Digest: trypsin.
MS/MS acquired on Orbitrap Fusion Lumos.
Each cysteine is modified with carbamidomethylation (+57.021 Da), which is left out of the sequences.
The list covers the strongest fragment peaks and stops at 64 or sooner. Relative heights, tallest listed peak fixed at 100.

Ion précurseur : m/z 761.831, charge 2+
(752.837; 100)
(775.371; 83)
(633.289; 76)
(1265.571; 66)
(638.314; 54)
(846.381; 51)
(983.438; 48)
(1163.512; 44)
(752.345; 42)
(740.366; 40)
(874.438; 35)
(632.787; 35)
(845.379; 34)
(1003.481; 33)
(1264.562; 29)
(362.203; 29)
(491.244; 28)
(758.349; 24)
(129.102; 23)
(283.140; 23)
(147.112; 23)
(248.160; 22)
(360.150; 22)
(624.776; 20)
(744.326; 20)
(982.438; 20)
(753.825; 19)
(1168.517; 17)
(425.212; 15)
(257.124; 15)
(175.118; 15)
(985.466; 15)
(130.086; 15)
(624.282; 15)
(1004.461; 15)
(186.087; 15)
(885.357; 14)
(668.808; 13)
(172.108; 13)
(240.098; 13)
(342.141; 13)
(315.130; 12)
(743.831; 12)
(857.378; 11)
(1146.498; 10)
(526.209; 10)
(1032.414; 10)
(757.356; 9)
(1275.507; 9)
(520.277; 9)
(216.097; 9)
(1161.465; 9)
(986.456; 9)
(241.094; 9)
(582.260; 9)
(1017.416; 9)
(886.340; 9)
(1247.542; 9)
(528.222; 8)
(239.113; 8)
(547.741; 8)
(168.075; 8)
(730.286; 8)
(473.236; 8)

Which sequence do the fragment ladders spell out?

Neutral precursor mass: 1521.647 Da, from m/z 761.831 at charge 2+.

Beginning at water plus a proton (19.018), read the y ions from the C-terminus:
y1 147.112: +128.094 = K
y2 248.160: +101.048 = T
y3 362.203: +114.043 = N
y4 491.244: +129.041 = E
y5 638.314: +147.070 = F
y6 775.371: +137.057 = H
y7 874.438: +99.067 = V
y8 1003.481: +129.043 = E
y9 1163.512: +160.031 = C(+57.02)
y10 1264.562: +101.050 = T
Last y ion to MH+: 258.09 = maybe E + E

The b-ion series, read from the N-terminus, with a start of 1.007 (one proton):
b 360.150: +359.143 = residues not identified by this step
b 885.357: +525.207 = residues not identified by this step
b 1032.414: +147.057 = F
b 1161.465: +129.051 = E
b 1275.507: +114.042 = N
From the final b ion to the full peptide (MH+, water subtracted): 229.14 = maybe K + T; order not shown

Reading, N- to C-terminus: <gap 258.09>TCEVHFENTK (unresolved stretches are given as masses).

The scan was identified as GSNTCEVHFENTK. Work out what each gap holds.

258.09: GSN, 258.096 by calculation
Its calculated mass is 1521.652 Da, and the precursor gives 1521.647.

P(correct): 99%
Ions assigned: 147.112 = y1 | 248.160 = y2 | 362.203 = y3 | 491.244 = y4 | 638.314 = y5 | 775.371 = y6 | 874.438 = y7 | 1003.481 = y8 | 1163.512 = y9 | 582.260 = y9++ | 1264.562 = y10 | 632.787 = y10++ | 360.150 = b4 | 885.357 = b8 | 1032.414 = b9 | 1161.465 = b10 | 1275.507 = b11 | 129.102 = y1-H2O | 130.086 = y1-NH3 | 473.236 = y4-H2O | 757.356 = y6-H2O | 758.349 = y6-NH3 | 985.466 = y8-H2O | 986.456 = y8-NH3 | 1247.542 = y10-NH3 | 241.094 = b3-H2O | 342.141 = b4-H2O | 730.286 = b7-H2O | 216.097 = internal NT | 526.209 = internal CEVH | 528.222 = internal HFEN
Further peaks fit a co-eluting peptide: QGAPGQHSGFEYSR (2+), giving 175.118 = y1 | 186.087 = b2 | 257.124 = b3 | 425.212 = y3 | 845.379 = y7 | 982.438 = y8